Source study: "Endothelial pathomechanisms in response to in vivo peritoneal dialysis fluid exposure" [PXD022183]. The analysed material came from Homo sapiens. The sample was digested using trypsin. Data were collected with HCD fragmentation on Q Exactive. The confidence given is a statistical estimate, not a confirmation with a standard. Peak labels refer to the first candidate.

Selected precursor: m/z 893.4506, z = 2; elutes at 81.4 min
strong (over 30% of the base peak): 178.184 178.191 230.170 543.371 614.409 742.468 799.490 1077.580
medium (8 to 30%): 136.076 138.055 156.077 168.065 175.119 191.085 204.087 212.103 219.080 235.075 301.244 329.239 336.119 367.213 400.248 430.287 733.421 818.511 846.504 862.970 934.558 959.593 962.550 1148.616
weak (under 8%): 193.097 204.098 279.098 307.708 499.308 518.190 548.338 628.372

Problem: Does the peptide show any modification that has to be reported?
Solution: Yes - a TMT 6/10/11-plex tag on the N-terminus and oxidation on M13.

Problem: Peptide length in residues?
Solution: It contains 15 residues.

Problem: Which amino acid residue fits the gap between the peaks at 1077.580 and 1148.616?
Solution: A gap of 71.036 fits alanine (A), residue mass 71.037.

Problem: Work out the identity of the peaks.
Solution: y2 +AN (204.098), b1 +(+229.16)-V (329.239), b2 +T (430.287), b3 +I (543.371), b4 +A (614.409), b5 +Q (742.468), b6 +G (799.490), b7 +Y (962.550), b8 +D (1077.580), b9 +A (1148.616), a1 (301.244), a7 (934.558), internal M(+15.99)A-CO (191.085), internal M(+15.99)A (219.080), internal SM(+15.99) (235.075), internal YD (279.098), internal GYD (336.119), imm(Y) (136.076), whole tag (230.170)

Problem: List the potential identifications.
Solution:
1. (+229.16)-VTIAQGYDALSSM(+15.99)AN (confident)

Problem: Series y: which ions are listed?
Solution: y2.

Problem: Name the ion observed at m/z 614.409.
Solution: m/z 614.409 is identified as b4, representing the first 4 residues (VTIA), charge 1+.